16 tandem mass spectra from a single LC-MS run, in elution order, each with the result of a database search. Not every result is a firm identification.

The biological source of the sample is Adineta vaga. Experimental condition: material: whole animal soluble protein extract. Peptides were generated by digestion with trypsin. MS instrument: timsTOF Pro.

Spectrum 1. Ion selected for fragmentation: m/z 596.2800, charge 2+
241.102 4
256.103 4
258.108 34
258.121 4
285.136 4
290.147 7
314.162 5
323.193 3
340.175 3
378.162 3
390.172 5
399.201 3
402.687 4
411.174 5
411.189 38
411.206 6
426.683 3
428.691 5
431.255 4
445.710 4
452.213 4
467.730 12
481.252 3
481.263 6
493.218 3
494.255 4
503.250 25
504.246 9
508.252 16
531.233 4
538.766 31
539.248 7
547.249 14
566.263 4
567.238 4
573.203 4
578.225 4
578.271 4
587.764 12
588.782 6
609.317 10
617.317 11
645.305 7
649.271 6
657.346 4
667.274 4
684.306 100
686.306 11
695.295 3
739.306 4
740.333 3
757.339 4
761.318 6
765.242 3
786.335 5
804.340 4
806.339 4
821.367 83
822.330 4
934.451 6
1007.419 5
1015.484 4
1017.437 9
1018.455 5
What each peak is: nothing assigned
Proposed peptide: none found

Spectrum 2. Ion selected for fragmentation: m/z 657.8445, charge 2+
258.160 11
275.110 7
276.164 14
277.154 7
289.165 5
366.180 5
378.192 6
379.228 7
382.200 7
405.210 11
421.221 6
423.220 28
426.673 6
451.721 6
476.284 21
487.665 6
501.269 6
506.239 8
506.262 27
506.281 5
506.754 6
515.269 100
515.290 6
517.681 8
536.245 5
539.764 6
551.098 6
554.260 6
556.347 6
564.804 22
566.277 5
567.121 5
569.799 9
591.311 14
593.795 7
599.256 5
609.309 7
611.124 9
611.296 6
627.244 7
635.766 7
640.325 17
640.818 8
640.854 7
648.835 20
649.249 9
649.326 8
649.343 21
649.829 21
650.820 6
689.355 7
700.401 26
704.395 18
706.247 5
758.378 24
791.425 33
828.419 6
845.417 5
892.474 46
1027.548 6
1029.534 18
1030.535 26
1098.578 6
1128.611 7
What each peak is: 515.269 y9²⁺, 892.474 y8, 791.425 y7, 423.220 b3, 506.262 y9-H2O²⁺, 564.804 y10²⁺, 476.284 y4, 648.835 precursor-H2O²⁺, 704.395 y6, 1029.534 y9, 591.311 y5, 258.160 a2, 649.326 precursor-NH3²⁺, 1128.611 y10, 506.754 y9-NH3²⁺, 611.296 b5, 501.269 internal-SIDK[Carbamidomethyl]
Proposed peptide: WVHTSIDK[Carbamidomethyl]SGK
Confidence in the match: 0.65
Alternatives: WVHTSIDKSGK[Carbamidomethyl] [0.05]
The doubt is over which residue is modified.

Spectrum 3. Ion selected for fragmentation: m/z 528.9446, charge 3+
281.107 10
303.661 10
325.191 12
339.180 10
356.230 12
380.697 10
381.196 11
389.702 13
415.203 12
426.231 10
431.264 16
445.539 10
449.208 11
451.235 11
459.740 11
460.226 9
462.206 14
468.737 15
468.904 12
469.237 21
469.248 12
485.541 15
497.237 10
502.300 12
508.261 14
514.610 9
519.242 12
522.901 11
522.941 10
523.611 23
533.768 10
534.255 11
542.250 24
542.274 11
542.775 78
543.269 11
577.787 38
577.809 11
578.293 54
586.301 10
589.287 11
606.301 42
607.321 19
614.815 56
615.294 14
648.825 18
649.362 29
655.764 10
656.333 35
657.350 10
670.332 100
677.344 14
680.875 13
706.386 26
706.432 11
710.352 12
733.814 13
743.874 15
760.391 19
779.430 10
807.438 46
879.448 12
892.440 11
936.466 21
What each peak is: nothing assigned
Proposed peptide: no reliable match

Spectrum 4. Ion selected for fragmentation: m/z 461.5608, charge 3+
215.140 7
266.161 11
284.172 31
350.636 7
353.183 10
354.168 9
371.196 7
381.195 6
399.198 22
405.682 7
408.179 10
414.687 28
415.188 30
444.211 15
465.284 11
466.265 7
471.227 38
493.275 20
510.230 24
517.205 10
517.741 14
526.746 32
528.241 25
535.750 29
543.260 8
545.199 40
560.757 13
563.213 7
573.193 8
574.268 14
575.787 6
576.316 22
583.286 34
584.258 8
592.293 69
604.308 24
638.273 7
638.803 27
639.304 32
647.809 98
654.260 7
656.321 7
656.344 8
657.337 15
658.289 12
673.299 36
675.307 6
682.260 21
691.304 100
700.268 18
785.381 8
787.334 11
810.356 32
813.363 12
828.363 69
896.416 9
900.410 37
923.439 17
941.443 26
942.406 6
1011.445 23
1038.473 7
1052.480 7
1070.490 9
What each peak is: nothing assigned
Proposed peptide: unidentified

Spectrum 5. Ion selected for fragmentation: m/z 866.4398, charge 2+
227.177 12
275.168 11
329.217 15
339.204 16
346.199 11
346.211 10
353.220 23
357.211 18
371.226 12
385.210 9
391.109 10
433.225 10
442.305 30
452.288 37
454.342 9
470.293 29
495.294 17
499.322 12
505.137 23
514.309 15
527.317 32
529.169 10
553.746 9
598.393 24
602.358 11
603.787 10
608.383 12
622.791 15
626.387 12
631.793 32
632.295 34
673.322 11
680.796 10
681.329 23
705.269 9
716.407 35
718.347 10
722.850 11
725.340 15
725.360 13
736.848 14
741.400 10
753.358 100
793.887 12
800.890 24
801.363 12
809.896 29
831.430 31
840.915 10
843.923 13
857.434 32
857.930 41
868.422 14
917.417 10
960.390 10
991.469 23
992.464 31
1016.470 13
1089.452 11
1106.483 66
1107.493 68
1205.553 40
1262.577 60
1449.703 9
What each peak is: 753.358 y14²⁺, 1107.493 y9 M+1, 1106.483 y9, 1262.577 y11, 857.930 precursor-NH3²⁺, 1205.553 y10, 452.288 b5-H2O, 716.407 y6, 632.295 y11²⁺ M+1, 631.793 y11²⁺, 527.317 b6, 857.434 precursor-H2O²⁺, 831.430 y7, 442.305 a5, 809.896 y15²⁺, 470.293 b5, 598.393 a7, 800.890 y15-H2O²⁺, 681.329 y12²⁺, 353.220 b4-H2O, 991.469 y8, 505.137 internal-DC[Carbamidomethyl]DN, 357.211 internal-LGSV, 622.791 y11-H2O²⁺, 1016.470 b10, 227.177 b2, 499.322 a6, 626.387 b7, 371.226 b4, 608.383 b7-H2O, 1089.452 y9-NH3, 275.168 y2, 602.358 y5, 346.211 y3, 741.400 b8, 553.746 y9²⁺
Proposed peptide: ILGSVGVDC[Carbamidomethyl]DNAK[Carbamidomethyl]AQK
Confidence in the match: 0.75
Alternatives: none in contention

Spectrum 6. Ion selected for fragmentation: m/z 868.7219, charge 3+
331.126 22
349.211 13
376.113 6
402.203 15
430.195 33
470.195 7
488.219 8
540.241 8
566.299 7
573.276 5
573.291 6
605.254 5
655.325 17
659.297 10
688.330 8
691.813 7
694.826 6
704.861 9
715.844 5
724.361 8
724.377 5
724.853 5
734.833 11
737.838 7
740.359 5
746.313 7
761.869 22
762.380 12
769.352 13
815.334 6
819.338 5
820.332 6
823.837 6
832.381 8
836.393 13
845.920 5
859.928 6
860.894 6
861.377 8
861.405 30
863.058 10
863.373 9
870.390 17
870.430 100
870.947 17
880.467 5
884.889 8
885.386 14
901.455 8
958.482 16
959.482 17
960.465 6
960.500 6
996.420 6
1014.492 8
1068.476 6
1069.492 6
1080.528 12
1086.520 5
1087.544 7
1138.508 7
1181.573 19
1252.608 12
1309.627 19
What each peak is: 959.482 y9 M+1, 958.482 y9, 885.386 y16²⁺ M+1, 836.393 b8, 769.352 y14²⁺, 863.058 precursor-NH3³⁺, 901.455 y8, 884.889 y16²⁺, 1138.508 b11, 823.837 b15²⁺, 1069.492 y10-NH3, 815.334 b15-NH3²⁺, 996.420 b9, 1086.520 y10, 573.276 y5
Proposed peptide: N[Deamidated]GGEIHQVC[Carbamidomethyl]AAC[Carbamidomethyl]GYQGTINMASHK
Confidence in the match: 0.80
Alternatives: none in contention

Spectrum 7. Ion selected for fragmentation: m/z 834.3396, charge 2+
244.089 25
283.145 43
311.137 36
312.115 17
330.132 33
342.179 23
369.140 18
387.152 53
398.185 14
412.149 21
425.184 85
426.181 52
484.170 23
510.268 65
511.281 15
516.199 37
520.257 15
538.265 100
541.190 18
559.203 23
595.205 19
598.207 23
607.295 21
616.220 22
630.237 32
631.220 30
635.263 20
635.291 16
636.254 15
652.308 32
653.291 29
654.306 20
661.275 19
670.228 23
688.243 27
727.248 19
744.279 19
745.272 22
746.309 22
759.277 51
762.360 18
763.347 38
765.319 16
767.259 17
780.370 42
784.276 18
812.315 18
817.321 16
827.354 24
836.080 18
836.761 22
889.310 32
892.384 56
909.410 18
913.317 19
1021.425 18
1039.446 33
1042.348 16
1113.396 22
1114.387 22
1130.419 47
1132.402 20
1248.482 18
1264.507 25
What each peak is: 538.265 b4, 425.184 b3, 510.268 a4, 892.384 b7-NH3, 387.152 y4, 759.277 y7, 1130.419 y10, 283.145 a2, 780.370 b6, 763.347 b6-NH3, 516.199 y5, 311.137 b2, 330.132 y3, 652.308 b5, 630.237 y6, 1264.507 b10-NH3, 342.179 internal-NIN, 1113.396 y10-NH3, 412.149 internal-NEGE[Dehydrated], 1021.425 b8-NH3, 762.360 b6-H2O, 909.410 b7, 369.140 y4-H2O, 312.115 y3-H2O, 635.291 b5-NH3, 520.257 b4-H2O
Proposed peptide: YFNINQEENEGE[Dehydrated]EA
Confidence in the match: 0.45
Alternatives: YFNINQEENEGEE[Dehydrated]A [0.45]
The doubt is over which residue is modified.

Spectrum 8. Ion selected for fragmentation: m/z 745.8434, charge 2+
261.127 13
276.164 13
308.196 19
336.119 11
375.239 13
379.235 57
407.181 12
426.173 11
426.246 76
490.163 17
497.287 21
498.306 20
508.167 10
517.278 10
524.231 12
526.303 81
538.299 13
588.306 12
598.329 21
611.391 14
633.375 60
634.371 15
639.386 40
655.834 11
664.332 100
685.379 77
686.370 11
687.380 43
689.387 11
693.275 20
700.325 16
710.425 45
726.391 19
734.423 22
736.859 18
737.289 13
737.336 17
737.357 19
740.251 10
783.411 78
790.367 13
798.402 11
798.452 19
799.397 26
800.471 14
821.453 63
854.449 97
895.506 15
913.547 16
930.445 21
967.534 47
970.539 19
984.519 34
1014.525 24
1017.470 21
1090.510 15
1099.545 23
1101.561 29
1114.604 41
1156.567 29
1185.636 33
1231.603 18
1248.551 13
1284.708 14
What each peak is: 799.397 y6, 930.445 y7, 1017.470 y8, 700.325 y5, 790.367 b7
Proposed peptide: EITESMVENFYK isolated at M+1
Confidence in the match: 0.55
Alternatives: EDFDMTLTYLSR [0.10]
The fragments do not clearly separate these candidates.

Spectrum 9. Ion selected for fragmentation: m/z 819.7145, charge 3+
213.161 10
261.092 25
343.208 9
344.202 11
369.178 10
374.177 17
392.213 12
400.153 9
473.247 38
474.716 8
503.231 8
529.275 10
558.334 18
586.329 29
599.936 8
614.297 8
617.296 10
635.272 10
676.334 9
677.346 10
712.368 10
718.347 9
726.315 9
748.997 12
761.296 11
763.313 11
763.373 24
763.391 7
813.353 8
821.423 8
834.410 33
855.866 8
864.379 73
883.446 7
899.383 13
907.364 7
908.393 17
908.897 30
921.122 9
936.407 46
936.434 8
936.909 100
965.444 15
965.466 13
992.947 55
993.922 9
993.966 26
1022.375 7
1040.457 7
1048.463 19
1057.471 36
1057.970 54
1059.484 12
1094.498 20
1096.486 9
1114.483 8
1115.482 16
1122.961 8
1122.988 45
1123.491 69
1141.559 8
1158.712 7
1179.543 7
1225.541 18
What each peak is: nothing assigned
Proposed peptide: no confident match

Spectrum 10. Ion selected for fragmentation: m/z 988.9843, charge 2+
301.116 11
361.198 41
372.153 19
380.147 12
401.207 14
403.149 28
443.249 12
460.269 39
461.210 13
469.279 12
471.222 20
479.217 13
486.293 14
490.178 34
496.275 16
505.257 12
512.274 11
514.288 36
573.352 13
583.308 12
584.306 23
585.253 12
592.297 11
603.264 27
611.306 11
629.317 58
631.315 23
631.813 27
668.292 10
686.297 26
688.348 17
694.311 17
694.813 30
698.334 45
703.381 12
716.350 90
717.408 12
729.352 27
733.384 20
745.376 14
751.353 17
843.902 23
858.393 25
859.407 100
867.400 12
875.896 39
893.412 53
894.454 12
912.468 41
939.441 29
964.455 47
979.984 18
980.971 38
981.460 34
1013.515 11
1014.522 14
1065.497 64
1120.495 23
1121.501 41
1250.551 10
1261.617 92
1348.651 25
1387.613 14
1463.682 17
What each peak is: nothing assigned
Proposed peptide: no peptide assigned

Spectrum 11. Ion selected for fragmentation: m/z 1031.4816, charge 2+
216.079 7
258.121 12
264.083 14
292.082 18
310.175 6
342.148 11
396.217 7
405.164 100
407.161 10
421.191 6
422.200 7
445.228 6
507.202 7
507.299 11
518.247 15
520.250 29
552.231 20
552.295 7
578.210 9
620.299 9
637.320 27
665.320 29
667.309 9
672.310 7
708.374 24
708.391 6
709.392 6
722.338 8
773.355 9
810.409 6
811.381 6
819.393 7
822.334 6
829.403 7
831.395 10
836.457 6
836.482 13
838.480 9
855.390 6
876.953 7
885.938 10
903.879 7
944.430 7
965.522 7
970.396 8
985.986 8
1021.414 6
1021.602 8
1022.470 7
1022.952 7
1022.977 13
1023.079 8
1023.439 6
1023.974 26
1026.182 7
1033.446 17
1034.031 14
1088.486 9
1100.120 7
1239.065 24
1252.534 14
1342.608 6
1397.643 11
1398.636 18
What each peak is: 405.164 b3, 665.320 b5, 637.320 a5, 708.374 y6, 1398.636 y12 M+1, 292.082 b2, 518.247 b4, 264.083 a2, 1022.977 precursor-NH3²⁺, 836.482 y7, 1397.643 y12, 885.938 y15²⁺, 722.338 b6, 876.953 y15-H2O²⁺, 1022.470 precursor-H2O²⁺, 965.522 y8, 829.403 y14²⁺, 310.175 y2
Proposed peptide: C[Carbamidomethyl]MILFGMDEEKGPMLYK
Confidence in the match: 0.99
Alternatives: none in contention
Peptide ends: one end was not made by the enzyme | Order not fixed by the main ion series: C1-M2, M7-E9, G12-L15, Y16-K17

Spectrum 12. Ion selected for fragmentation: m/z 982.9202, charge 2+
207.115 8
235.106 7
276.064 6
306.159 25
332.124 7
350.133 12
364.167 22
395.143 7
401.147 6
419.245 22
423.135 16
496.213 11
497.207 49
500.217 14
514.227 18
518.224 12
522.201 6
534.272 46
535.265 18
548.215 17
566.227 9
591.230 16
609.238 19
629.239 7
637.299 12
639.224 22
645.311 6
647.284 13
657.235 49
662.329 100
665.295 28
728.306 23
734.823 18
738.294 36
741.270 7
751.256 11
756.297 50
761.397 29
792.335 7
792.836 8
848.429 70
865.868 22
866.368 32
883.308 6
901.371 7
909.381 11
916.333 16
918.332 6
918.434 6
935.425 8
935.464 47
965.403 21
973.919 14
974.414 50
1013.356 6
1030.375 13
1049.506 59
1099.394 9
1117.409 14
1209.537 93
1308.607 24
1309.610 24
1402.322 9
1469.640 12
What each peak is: 662.329 y5, 1209.537 y10, 848.429 y7, 1049.506 y9, 974.414 precursor-NH3²⁺, 756.297 b6, 497.207 b4, 657.235 b5, 935.464 y8, 534.272 y4, 738.294 b6-H2O, 866.368 y14²⁺ M+1, 761.397 y6, 306.159 y2, 1309.610 y11 M+1, 1308.607 y11, 728.306 a6, 364.167 b3-H2O, 639.224 b5-H2O, 865.868 y14²⁺, 419.245 y3, 734.823 y12²⁺, 916.333 b7, 423.135 internal-FDC[Carbamidomethyl], 973.919 precursor-H2O²⁺, 1117.409 b9, 1030.375 b8, 350.133 internal-SFD, 909.381 y15²⁺, 1099.394 b9-H2O, 792.836 y13²⁺ M+1, 207.115 a2, 235.106 b2, 792.335 y13²⁺, 332.124 internal-SFD-H2O, 629.239 a5, 522.201 internal-FDC[Carbamidomethyl]V, 918.434 y8-NH3, 276.064 internal-DC[Carbamidomethyl], 1013.356 b8-NH3
Proposed peptide: FSFDC[Carbamidomethyl]VC[Carbamidomethyl]NSSVQDLMR
Confidence in the match: 0.75
Alternatives: none in contention

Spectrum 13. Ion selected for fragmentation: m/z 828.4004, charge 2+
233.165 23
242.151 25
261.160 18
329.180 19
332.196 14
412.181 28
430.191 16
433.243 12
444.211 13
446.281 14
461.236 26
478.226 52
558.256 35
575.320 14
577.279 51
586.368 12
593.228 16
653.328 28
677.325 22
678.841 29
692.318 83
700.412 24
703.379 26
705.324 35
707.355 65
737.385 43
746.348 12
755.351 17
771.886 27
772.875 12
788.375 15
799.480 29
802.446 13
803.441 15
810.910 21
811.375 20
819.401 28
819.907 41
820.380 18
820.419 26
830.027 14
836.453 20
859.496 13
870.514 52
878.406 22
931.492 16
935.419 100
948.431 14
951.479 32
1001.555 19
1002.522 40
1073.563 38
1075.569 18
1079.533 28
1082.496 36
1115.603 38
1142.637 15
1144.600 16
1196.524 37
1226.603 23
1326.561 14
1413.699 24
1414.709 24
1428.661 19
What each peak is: 737.385 y6, 819.907 precursor-H2O²⁺ M+1, 705.324 b6, 951.479 y8, 819.401 precursor-H2O²⁺, 1079.533 y9, 412.181 b4-H2O, 1226.603 y10, 677.325 a6, 836.453 y7, 1428.661 y12, 430.191 b4
Proposed peptide: NLSDFQDVNEFLSK
Confidence in the match: 0.90
Alternatives: none in contention
Peptide ends: one end was not made by the enzyme | Order not fixed by the main ion series: N1-L2, S3-D4, N9-K14

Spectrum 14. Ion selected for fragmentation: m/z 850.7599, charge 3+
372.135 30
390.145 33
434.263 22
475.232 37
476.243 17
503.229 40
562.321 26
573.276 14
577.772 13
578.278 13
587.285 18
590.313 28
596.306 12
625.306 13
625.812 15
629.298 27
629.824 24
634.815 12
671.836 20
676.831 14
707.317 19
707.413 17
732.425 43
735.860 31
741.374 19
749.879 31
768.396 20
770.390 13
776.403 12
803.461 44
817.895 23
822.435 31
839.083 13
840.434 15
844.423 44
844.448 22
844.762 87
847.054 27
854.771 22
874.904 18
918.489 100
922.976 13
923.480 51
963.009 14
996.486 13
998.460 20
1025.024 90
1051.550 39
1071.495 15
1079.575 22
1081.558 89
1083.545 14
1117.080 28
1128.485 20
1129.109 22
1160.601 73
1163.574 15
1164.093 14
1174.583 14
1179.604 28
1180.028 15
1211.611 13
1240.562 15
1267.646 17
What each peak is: 844.762 precursor-NH3³⁺, 923.480 y8, 844.423 precursor-H2O³⁺, 1051.550 y9, 822.435 y7, 749.879 b13²⁺, 590.313 y10²⁺, 1179.604 y10, 629.298 b11²⁺, 707.413 y6, 1240.562 b11-NH3, 676.831 b12-H2O²⁺, 963.009 y17²⁺
Proposed peptide: QGEYFPHGIDIIQQTDYNLIGK isolated at M+1
Confidence in the match: 0.90
Alternatives: none in contention
Order not fixed by the main ion series: Q1-F5, P6-I11, Y17-K22

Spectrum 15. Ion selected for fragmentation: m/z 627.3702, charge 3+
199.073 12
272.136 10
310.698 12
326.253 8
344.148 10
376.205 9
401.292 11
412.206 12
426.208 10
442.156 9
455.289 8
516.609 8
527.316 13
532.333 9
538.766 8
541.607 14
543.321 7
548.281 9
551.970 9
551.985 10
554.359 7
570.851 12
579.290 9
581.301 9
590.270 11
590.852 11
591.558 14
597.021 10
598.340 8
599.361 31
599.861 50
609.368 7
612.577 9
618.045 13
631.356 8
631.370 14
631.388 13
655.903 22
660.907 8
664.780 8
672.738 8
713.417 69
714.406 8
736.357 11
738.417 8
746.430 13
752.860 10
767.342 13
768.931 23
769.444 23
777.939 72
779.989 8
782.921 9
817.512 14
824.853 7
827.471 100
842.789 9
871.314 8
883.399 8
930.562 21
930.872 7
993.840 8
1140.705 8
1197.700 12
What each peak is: 827.471 y14²⁺, 777.939 y13²⁺, 713.417 y12²⁺, 599.361 y10²⁺, 768.931 y13-H2O²⁺, 655.903 y11²⁺, 930.562 y7, 631.388 y5, 1197.700 y10, 570.851 y9²⁺, 590.852 y10-NH3²⁺, 401.292 y3, 344.148 internal-VED, 551.985 y14³⁺, 532.333 y4, 1140.705 y9, 455.289 b4
Proposed peptide: LLVEDLGPINK[Carbamidomethyl]VMILR
Confidence in the match: 0.75
Alternatives: none in contention

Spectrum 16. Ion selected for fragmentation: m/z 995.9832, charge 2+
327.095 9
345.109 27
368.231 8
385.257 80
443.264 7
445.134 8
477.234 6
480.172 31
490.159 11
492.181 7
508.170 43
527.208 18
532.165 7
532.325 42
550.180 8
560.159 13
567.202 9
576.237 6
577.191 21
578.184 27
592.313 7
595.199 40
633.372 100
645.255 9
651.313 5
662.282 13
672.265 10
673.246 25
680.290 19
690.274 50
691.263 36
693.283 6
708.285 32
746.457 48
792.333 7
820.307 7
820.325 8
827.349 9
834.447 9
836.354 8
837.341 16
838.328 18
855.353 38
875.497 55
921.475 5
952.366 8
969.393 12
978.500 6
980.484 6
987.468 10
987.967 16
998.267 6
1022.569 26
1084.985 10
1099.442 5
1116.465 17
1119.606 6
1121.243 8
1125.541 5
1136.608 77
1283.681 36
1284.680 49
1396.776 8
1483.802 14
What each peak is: 633.372 y5, 385.257 y3, 1136.608 y9, 875.497 y7, 690.274 b6-H2O, 1284.680 y10 M+1, 746.457 y6, 508.170 b4, 532.325 y4, 595.199 b5, 855.353 b7, 1283.681 y10, 691.263 b6-NH3, 708.285 b6, 480.172 a4, 345.109 b3, 1022.569 y8, 577.191 b5-H2O, 680.290 a6, 838.328 b7-NH3, 1116.465 b9, 987.967 precursor-NH3²⁺ M+1, 837.341 b7-H2O, 1483.802 y12, 969.393 b8, 490.159 b4-H2O, 987.468 precursor-NH3²⁺, 327.095 b3-H2O, 567.202 a5, 368.231 y3-NH3, 952.366 b8-NH3, 1396.776 y11, 1099.442 b9-NH3
Proposed peptide: N[Deamidated]DNYSLFNFEITFPIR
Confidence in the match: 0.70
Alternatives: NDN[Deamidated]YSLFNFEITFPIR [0.30]
The doubt is over which residue is modified.